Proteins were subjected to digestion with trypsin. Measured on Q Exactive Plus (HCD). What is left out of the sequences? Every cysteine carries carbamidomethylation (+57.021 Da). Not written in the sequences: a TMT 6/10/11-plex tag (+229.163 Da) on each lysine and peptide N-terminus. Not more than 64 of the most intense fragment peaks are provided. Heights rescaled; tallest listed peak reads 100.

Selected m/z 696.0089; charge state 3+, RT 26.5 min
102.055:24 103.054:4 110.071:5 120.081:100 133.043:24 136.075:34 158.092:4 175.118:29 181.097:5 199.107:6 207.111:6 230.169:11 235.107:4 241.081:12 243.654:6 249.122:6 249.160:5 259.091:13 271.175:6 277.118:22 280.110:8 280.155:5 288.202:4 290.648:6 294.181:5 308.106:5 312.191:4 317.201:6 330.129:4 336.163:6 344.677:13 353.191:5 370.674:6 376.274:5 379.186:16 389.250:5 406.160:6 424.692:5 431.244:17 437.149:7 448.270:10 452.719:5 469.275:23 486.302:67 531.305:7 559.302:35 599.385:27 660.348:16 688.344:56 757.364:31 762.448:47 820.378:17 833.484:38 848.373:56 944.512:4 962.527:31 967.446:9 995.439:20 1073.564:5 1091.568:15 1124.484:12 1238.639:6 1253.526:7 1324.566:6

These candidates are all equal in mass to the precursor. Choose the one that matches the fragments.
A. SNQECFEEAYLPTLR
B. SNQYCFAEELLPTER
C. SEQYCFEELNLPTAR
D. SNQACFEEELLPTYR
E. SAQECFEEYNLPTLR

Choice A, SNQECFEEAYLPTLR. The b and y ion matches total 20 for A, 4 for B, 2 for C, 6 for D and 7 for E.

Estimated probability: 99%
Ion assignments: 102.055 immonium E, 120.081 immonium F, 133.043 immonium C(cam), 136.075 immonium Y, 158.092 y1-17, 175.118 y1, 181.097 internal PT-18, 199.107 internal PT, 207.111 internal AY-28, 230.169 tag ion, 235.107 internal AY, 241.081 internal EE-18, 243.654 y4^2+, 249.122 internal FE-28, 259.091 internal EE, 271.175 y2-17, 277.118 internal FE, 280.110 internal CF-28, 288.202 y2, 294.181 internal LPT-18, 308.106 internal CF, 312.191 internal LPT, 317.201 b1, 330.129 internal EEA, 389.250 y3, 406.160 internal FEE, 431.244 b2, 437.149 internal ECF, 469.275 y4-17, 486.302 y4, 531.305 a3, 559.302 b3, 599.385 y5, 660.348 a4, 688.344 b4, 762.448 y6, 820.378 a5, 833.484 y7, 848.373 b5, 944.512 y8-18, 962.527 y8, 967.446 a6, 995.439 b6, 1073.564 y9-18, 1091.568 y9, 1124.484 b7, 1238.639 y10, 1253.526 b8, 1324.566 b9